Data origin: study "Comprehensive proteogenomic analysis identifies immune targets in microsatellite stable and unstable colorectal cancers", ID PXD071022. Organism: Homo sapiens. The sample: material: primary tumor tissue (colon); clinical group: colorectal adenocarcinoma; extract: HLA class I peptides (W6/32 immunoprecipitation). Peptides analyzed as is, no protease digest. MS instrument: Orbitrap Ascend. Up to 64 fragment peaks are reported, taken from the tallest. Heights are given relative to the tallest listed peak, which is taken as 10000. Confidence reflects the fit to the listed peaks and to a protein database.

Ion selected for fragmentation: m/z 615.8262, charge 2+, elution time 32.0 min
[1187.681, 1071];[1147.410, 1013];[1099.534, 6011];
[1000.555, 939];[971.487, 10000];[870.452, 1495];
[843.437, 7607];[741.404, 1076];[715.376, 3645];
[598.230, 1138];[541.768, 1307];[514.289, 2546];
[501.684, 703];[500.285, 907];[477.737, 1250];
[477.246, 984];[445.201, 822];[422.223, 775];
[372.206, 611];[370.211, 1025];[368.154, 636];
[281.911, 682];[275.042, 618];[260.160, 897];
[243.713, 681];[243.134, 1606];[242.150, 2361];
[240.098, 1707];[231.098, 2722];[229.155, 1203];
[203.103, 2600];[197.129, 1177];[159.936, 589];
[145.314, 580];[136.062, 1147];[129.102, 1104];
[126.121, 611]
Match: TEIRSQQQQL
Confidence in the match: 99%
Competing matches: n/a
PTMs: none
Monoisotopic mass: 1229.6364 Da
Bond coverage: 5 of 9
Protein's organism: Homo sapiens
Observed mass: 1229.638 Da
Order not shown by the fragments: T1-E2, I3-R4, S5-Q6, Q9-L10
Fragment matches:
y2: 260.160
y8: 1000.555
b2: 231.098
b4: 500.285
b6: 715.376
b7: 843.437
b7++: 422.223
b8: 971.487
y2-H2O: 242.150
y2-NH3: 243.134
y3-H2O: 370.211
y7-NH3: 870.452
b8-H2O++: 477.246
b8-NH3++: 477.737
b9-NH3++: 541.768
a2: 203.103